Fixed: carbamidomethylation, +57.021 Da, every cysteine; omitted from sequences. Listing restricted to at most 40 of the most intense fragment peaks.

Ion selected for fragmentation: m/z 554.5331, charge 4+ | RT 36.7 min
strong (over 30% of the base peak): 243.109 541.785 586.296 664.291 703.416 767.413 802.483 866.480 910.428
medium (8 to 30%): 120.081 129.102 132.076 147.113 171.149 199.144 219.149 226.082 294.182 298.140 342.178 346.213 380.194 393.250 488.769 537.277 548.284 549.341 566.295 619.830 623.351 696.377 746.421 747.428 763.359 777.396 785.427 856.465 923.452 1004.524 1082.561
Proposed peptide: EHLVSPAGDAGVPEAAKPAENR
Match probability: 90%
Alternative assignments: none in contention
Mods: none
Molecular formula: C94H151N29O33
Monoisotopic mass: 2214.1029 Da
Backbone bonds with an ion: 7 of 21
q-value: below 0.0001
Protein match: LETM1 family protein (TGME49_288400, S8EWP8)
Residues: 766-787
Organism: Toxoplasma gondii
Observed mass: 2214.103 Da
Marked peaks: {"767.41": "y7-18", "541.79": "y10^2+", "586.30": "y5", "696.38": "y6-18", "1082.56": "y10", "548.28": "b5-18", "566.30": "b5", "619.83": "y12^2+", "856.47": "y8", "785.43": "y7", "380.19": "b3", "298.14": "PEA internal"}
Likely also present: NQVAM[Oxidation]GVVFK, 2+, precursor 554.79. Ions: y1 147.11, b2 243.11, y2 294.18, b3 342.18, y3 393.25, y5 549.34, y8 866.48

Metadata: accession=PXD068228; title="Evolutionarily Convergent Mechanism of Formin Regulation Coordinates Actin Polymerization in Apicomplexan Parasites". The sample analysed here came from Toxoplasma gondii ME49. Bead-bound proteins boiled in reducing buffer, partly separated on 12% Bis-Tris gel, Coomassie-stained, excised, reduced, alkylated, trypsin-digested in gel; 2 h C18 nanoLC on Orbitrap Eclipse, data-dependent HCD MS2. Conditions of this sample: strain: ME49; extract: in-gel tryptic digest. The digestion used trypsin. The mass spectrometer used for acquisition was Orbitrap Eclipse.